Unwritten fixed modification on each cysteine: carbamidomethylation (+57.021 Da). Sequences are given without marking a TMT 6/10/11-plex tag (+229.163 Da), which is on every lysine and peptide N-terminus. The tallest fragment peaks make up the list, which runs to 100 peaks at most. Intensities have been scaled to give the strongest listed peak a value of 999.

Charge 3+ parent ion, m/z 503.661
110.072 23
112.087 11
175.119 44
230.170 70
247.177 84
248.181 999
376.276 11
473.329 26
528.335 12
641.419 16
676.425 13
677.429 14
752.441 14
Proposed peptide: GQILARPAPK
Confidence: 90%
Alternatives: none found
Mods: only the fixed ones | Calculated mass: 1507.9604 Da | Cleavages seen: 4 of 9 | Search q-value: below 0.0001 | Measured neutral mass: 1507.961 Da
Fragment ions: imm(R-NH3) 112.087; cleaved tag 230.170; y1 376.276; y2 473.329; b3 528.335; b4 641.419

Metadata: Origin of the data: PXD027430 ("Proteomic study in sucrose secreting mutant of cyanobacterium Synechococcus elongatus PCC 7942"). The sample was sourced from Synechococcus elongatus PCC 7942 = FACHB-805. The sample: strain: PCC 7942. enzyme=trypsin. Measurements were performed with Q Exactive HF as the instrument.